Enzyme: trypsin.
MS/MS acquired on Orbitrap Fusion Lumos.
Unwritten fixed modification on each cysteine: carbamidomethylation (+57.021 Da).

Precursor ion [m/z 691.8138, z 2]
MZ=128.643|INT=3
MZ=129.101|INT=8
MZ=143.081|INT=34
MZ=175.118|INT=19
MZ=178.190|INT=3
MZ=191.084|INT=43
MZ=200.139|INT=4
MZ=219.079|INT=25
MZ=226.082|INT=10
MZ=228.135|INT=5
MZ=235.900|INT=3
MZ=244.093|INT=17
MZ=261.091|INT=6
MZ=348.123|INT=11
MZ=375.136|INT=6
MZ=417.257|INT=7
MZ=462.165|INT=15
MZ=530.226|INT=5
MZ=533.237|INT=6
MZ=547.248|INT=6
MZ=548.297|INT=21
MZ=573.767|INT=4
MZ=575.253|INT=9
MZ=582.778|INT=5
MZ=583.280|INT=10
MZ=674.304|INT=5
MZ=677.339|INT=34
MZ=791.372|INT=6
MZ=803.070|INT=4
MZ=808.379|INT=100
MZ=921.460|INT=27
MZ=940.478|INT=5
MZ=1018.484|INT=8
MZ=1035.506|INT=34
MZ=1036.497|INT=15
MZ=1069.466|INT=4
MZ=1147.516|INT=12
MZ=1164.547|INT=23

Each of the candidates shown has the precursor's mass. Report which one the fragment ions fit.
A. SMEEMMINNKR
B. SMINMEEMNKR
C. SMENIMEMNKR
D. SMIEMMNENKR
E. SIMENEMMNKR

Option C.

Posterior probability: 99%
Identified fragments:
175.12: y1
191.08: a2
200.14: NI-CO internal
219.08: b2
226.08: EN-H2O internal
228.14: NI internal
244.09: EN internal
261.09: ME internal
348.12: b3
417.26: y3
462.17: b4
548.30: y4
573.77: y9-H2O²⁺
575.25: b5
582.78: y9²⁺
677.34: y5
808.38: y6
921.46: y7
1018.48: y8-NH3
1035.51: y8
1147.52: y9-NH3
1164.55: y9